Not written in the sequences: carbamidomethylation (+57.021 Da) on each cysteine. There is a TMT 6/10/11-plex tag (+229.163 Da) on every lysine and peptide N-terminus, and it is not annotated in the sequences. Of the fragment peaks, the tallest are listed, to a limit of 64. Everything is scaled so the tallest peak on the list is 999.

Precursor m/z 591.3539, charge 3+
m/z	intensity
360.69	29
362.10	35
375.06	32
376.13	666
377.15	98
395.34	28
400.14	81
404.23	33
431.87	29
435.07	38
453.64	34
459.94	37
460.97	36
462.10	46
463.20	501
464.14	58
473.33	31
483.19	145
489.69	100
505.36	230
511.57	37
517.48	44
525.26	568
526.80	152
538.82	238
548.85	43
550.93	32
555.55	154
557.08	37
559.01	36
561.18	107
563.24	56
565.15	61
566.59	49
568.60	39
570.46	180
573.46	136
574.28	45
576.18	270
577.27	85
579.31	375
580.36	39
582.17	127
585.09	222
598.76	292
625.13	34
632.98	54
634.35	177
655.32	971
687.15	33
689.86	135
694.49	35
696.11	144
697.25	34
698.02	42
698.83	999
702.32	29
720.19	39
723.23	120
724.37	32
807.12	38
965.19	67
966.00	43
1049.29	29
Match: GIPQAPQGAFISK 0.99
PTMs: only the fixed ones | Elemental formula: C76[13C]8H136N18[15N]2O21 | Theoretical neutral mass: 1771.0398 Da | Intensity explained: 62% | Bonds covered: 8 of 12 | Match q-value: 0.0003 | From protein: Matrix metalloproteinase-24 (Mmp24, Q9R0S2) | Protein's organism: Mus musculus | Measured neutral mass: 1771.040 Da | Residues whose order the peaks leave open: G1-I2, P3-Q4, P6-G8
Matched peaks: 376.13: y1; 377.15: y1 isotope; 400.14: b2; 463.20: y2; 464.14: y2 isotope; 489.69: b8²⁺; 525.26: b9²⁺; 538.82: y8²⁺; 576.18: y3; 577.27: y3 isotope; 598.76: b10²⁺; 625.13: b4; 655.32: b11²⁺; 689.86: b12-H2O²⁺; 696.11: b5; 697.25: b5 isotope; 698.83: b12²⁺; 723.23: y4; 724.37: y4 isotope; 1049.29: b9

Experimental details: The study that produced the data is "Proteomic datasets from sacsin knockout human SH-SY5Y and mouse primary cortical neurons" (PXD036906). Material from Mus musculus was analysed. enzyme=trypsin. Peptides were fragmented with CID. Fragment m/z values are accurate only to about 0.5.